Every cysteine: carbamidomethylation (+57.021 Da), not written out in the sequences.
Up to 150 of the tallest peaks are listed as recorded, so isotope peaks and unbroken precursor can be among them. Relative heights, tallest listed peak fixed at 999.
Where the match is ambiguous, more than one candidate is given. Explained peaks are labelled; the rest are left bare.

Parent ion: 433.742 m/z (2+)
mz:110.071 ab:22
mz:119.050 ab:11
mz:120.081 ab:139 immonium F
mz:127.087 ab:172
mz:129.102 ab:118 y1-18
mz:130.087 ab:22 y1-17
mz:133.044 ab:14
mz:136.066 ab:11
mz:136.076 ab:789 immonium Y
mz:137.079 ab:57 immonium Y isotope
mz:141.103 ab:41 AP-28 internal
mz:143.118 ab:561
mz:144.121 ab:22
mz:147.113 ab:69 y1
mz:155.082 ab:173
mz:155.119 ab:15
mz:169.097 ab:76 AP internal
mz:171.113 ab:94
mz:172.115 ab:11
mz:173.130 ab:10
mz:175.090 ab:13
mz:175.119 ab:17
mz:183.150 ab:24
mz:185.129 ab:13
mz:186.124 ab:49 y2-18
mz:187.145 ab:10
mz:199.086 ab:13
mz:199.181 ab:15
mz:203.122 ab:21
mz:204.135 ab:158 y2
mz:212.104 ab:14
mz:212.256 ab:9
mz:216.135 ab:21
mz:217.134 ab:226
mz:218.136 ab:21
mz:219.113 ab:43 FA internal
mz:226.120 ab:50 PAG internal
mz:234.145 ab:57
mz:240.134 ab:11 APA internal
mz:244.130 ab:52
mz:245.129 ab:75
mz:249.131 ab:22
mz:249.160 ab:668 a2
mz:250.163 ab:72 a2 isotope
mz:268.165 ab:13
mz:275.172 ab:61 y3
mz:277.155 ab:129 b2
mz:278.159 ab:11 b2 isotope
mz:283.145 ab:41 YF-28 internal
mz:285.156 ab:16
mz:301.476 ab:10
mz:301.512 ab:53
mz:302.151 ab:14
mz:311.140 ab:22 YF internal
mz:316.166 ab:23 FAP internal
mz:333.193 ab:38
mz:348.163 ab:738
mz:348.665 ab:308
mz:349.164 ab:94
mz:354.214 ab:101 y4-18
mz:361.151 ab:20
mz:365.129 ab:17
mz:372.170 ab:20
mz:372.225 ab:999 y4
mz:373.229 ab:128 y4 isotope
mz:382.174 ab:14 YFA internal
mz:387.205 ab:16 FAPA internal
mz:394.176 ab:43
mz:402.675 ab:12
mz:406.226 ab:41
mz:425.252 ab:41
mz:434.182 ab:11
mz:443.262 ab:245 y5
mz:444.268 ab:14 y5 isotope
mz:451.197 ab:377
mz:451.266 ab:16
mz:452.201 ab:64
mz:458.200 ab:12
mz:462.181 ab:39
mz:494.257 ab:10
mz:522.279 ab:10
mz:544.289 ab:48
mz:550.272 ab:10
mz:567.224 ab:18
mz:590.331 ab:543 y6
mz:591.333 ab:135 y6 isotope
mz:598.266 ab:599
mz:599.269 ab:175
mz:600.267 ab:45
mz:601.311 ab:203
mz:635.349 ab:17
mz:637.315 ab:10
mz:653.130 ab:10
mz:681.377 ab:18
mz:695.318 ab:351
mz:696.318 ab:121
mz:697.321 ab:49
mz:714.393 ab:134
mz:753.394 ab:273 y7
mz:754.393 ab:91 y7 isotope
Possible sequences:
1) IYFAPAGK, probability 99%
Modified residues: none
Elemental formula: C43H63N9O10
Share of listed intensity explained: 48%
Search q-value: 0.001
Observed mass: 865.469 Da
Peptide ends: one end was not made by the enzyme
Residues the ladder does not order: none

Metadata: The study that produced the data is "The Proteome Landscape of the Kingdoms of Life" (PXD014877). The proteins had been digested by trypsin. Precursors were fragmented using HCD; instrument: Q Exactive.